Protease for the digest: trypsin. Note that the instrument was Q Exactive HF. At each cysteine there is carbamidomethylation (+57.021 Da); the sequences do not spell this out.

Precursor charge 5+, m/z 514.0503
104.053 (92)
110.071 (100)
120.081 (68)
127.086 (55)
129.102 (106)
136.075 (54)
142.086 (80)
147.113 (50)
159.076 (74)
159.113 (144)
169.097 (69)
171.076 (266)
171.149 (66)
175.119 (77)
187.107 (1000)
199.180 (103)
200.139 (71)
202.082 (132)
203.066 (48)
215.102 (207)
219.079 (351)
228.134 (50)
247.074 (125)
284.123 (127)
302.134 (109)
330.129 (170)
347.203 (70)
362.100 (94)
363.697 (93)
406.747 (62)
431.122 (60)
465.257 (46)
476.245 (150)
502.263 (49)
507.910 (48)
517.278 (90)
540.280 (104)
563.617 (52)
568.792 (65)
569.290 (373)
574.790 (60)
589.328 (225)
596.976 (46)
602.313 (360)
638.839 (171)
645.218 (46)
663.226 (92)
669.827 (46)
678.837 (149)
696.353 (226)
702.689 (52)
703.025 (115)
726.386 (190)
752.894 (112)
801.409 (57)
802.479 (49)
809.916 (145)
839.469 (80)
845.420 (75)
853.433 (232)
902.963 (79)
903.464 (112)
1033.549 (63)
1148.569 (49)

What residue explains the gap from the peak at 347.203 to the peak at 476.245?
That is a gap of 129.042, so it matches glutamate (E) (residue mass 129.043).

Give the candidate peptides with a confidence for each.
  DVDMDSVVSNLDKDGHLHIEATR, confident, 99%

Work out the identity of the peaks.
immonium M = 104.053; immonium H = 110.071; y(1)+ = 175.119; a(2)+ = 187.107; internal-NL-CO = 200.139; internal-SN = 202.082; internal-DS = 203.066; b(2)+ = 215.102; internal-DM-CO = 219.079; internal-NL = 228.134; internal-DM = 247.074; a(3)+ = 302.134; b(3)+ = 330.129; y(3)+ = 347.203; internal-DMD = 362.100; y(6)++ = 363.697; y(4)+ = 476.245; y(13)+++ = 502.263; y(9)++ = 517.278; y(14)+++ = 540.280; y(15)+++ = 569.290; y(10)++ = 574.790; y(5)+ = 589.328; y(16)+++ = 602.313; y(11)++ = 638.839; b(6)-H2O+ = 645.218; b(6)+ = 663.226; y(12)++ = 696.353; y(19)+++ = 702.689; y(19)+++ isotope = 703.025; y(6)+ = 726.386; y(13)++ = 752.894; y(14)-NH3++ = 801.409; y(14)++ = 809.916; y(7)+ = 839.469; y(15)++ = 853.433; y(16)++ = 902.963; y(16)++ isotope = 903.464; y(9)+ = 1033.549; y(10)+ = 1148.569

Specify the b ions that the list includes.
b2, b3 and b6.

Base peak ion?
The peak at m/z 187.107 belongs to a(2)+, i.e. the first 2 residues (DV), charge 1+, minus CO.

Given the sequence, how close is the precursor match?
The error is +0.9 ppm relative to the theoretical m/z of 514.0499.